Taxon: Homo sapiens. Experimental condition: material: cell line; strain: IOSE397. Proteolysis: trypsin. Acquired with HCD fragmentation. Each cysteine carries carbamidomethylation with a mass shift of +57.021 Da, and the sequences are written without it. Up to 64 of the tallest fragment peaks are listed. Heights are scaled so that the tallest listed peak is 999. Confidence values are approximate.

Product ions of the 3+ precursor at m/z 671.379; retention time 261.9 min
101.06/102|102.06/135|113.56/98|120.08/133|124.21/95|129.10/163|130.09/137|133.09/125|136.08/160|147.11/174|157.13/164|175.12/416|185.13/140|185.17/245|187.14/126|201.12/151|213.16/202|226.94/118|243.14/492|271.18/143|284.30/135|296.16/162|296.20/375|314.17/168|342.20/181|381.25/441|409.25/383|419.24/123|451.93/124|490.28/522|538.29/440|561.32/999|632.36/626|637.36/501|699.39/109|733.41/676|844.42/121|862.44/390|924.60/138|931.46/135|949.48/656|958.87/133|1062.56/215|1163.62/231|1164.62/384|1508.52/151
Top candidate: [Gln->pyro-Glu]-QLALEVIVTLSETAAAMLR
P(correct): 0.99
Could also be: -
Mods: cyclisation to pyroglutamate on the N-terminus
Theoretical neutral mass: 2011.1024 Da
Intensity explained: 75%
Cleavages seen: 14 of 18
Protein: Importin-5 (IPO5, O00410)
Organism: Homo sapiens
Measured neutral mass: 2011.115 Da
Fragment matches: y5 = 561.32, y7 = 733.41, y9 = 949.48, y6 = 632.36, y4 = 490.28, b6 = 637.36, internal LE = 243.14, a4 = 381.25, b5 = 538.29, y1 = 175.12, y8 = 862.44, b4 = 409.25, internal VI-CO = 185.17, y11 = 1163.62, y10 = 1062.56, internal VI = 213.16, internal LEV = 342.20, internal ALE = 314.17, internal LA-CO = 157.13, b3 = 296.16, internal VT = 201.12, y2-NH3 = 271.18, internal LA = 185.13, y9-H2O = 931.46, imm. E = 102.06, y3 = 419.24, y8-H2O = 844.42